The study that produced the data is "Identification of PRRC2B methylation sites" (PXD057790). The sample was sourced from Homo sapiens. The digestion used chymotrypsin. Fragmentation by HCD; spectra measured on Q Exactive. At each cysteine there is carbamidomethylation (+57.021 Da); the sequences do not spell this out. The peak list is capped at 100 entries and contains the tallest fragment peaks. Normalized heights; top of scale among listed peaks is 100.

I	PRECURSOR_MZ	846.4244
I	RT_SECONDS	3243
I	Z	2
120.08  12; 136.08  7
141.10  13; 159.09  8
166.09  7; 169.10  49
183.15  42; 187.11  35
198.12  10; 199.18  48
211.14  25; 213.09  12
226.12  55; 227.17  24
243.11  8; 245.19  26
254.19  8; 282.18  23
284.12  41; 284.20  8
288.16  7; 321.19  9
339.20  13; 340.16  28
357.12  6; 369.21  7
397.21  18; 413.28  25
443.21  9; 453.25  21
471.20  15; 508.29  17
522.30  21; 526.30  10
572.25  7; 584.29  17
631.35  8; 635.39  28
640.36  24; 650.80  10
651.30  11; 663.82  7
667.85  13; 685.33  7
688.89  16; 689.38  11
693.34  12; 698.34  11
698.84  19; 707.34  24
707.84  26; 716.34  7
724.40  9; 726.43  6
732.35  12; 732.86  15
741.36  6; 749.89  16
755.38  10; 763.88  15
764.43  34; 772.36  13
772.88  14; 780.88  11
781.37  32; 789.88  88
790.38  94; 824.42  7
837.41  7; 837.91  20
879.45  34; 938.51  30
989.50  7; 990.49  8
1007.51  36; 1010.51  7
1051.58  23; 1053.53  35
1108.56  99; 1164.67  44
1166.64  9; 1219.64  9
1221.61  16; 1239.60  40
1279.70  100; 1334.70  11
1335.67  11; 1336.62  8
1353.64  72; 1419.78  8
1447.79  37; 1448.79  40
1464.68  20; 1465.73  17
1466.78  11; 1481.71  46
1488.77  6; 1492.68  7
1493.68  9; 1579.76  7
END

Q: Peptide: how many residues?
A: It has 14 residues.

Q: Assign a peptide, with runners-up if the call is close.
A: LPQNMTQDELRSLF
Est. probability: 0.99

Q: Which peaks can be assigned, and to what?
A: 120.08 immonium F, 166.09 y1, 183.15 a2, 198.12 internal-PQ-CO, 211.14 b2, 226.12 internal-PQ, 243.11 internal-QN, 321.19 b3-H2O, 339.20 b3, 340.16 internal-PQN, 453.25 b4, 471.20 internal-PQNM, 522.30 y4, 572.25 internal-PQNMT, 584.29 b5, 635.39 y5, 663.82 b11²⁺, 685.33 b6, 698.34 b12-H2O²⁺, 698.84 b12-NH3²⁺, 707.34 b12²⁺, 707.84 b12²⁺ isotope, 732.35 y12-H2O²⁺, 732.86 y12-H2O²⁺ isotope, 741.36 y12²⁺, 755.38 b13-NH3²⁺, 763.88 b13²⁺, 764.43 y6, 780.88 y13-H2O²⁺, 781.37 y13-NH3²⁺, 789.88 y13²⁺, 790.38 y13²⁺ isotope, 837.41 precursor-H2O²⁺, 837.91 precursor-NH3²⁺, 879.45 y7, 989.50 y8-H2O, 990.49 y8-NH3, 1007.51 y8, 1108.56 y9, 1239.60 y10, 1336.62 y11-NH3, 1353.64 y11, 1464.68 y12-NH3, 1481.71 y12

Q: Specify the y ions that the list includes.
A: y1, y4, y5, y6, y7, y8, y9, y10, y11, y12 and y13.

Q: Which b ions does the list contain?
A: b2, b3, b4, b5, b6, b11, b12 and b13.